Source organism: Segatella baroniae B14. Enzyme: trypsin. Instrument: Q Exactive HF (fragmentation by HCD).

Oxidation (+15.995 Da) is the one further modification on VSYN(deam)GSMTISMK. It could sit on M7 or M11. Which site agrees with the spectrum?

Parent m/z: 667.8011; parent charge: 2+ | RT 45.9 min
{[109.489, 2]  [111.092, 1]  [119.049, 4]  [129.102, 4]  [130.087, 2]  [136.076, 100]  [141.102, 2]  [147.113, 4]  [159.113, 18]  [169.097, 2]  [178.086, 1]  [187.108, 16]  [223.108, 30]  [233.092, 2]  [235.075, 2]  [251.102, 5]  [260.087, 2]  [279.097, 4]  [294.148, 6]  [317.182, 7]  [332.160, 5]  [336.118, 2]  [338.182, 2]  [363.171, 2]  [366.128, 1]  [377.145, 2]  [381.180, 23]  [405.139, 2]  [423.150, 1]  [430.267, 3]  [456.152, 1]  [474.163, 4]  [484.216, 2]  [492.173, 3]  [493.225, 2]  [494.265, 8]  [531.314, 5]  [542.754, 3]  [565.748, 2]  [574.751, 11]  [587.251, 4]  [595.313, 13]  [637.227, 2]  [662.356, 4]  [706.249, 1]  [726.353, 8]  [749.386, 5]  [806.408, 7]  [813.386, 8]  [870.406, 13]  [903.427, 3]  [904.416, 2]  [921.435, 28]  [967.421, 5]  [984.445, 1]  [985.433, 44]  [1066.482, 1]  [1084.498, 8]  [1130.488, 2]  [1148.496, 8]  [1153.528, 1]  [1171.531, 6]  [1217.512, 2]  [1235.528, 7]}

The site of modification is M11; the peptide is VSYN(deam)GSMTISM(ox)K. Fits M11, not M7: y3 at 381.180, y4 at 494.265 and y5 at 595.313.

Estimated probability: 0.99
Assignments: 136.076 -> imm(Y), 985.433 -> y9, 223.108 -> int. SY-28, 921.435 -> y9-64, 381.180 -> y3, 159.113 -> a2, 187.108 -> b2, 870.406 -> y8, 595.313 -> y5, 574.751 -> y10^2, 1084.498 -> y10-64, 1148.496 -> y10, 494.265 -> y4, 726.353 -> y6, 813.386 -> y7, 317.182 -> y3-64, 806.408 -> y8-64, 1235.528 -> y11, 1171.531 -> y11-64, 294.148 -> y2, 332.160 -> b3-18, 251.102 -> int. SY, 967.421 -> y9-18, 749.386 -> y7-64, 531.314 -> y5-64, 279.097 -> int. YN(deam), 129.102 -> y1-18, 147.113 -> y1, 662.356 -> y6-64, 430.267 -> y4-64, 542.754 -> y10-64^2, 1217.512 -> y11-18, 336.118 -> int. YN(deam)G, 233.092 -> int. SY-18, 169.097 -> b2-18, 493.225 -> y9^2, 565.748 -> y10-18^2, 1130.488 -> y10-18, 235.075 -> int. SM(ox), 260.087 -> int. N(deam)GS, 363.171 -> y3-18, 130.087 -> y1-17, 484.216 -> y9-18^2, 366.128 -> int. SYN(deam), 423.150 -> int. SYN(deam)G